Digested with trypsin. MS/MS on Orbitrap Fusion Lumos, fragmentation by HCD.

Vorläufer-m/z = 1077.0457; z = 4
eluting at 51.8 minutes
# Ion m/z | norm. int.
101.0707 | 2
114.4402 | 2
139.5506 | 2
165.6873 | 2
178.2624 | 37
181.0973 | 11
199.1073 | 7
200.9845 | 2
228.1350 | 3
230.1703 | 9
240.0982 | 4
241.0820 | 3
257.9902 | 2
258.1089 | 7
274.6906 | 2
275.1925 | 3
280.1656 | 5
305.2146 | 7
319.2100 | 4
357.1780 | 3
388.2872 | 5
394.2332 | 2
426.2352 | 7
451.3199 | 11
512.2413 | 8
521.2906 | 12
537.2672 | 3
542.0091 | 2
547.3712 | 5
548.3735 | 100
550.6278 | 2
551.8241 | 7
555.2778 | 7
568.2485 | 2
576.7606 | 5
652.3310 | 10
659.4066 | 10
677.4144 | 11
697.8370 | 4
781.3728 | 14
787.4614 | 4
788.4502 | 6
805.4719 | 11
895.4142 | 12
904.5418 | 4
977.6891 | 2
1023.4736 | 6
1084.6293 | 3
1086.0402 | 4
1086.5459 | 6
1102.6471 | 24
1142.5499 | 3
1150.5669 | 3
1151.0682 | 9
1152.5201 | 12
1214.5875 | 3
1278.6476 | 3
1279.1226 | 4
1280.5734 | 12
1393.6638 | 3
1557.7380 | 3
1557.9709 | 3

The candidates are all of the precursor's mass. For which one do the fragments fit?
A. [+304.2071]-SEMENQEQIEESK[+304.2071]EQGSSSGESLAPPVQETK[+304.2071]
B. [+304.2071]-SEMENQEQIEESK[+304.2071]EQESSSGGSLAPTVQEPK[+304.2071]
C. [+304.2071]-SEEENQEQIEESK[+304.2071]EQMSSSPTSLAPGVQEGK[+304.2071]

(B)

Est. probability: 0.99
Matched peaks: 548.3735 y2, 1102.6471 y7, 781.3728 b4, 521.2906 b2, 895.4142 b5, 1280.5734 b8, 1152.5201 b7, 451.3199 y1, 805.4719 y4, 181.0973 internal PT-H2O, 677.4144 y3, 659.4066 y3-H2O, 652.3310 b3, 1151.0682 b14++ 13C, 258.1089 internal QE, 199.1073 internal PT, 305.2146 whole tag, 551.8241 y7++, 555.2778 internal PTVQE, 426.2352 internal PTVQ, 788.4502 y4-NH3, 1086.5459 b13++ 13C, 1023.4736 b6, 904.5418 y5, 787.4614 y4-H2O, 1086.0402 b13++, 1279.1226 b16++, 240.0982 internal QE-H2O, 1393.6638 b9, 1150.5669 b14++, 1084.6293 y7-H2O, 1214.5875 b15++, 1557.7380 b23-H2O++, 357.1780 internal VQE, 228.1350 internal VQ, 274.6906 y2++, 101.0707 immonium Q, 394.2332 y4-H2O++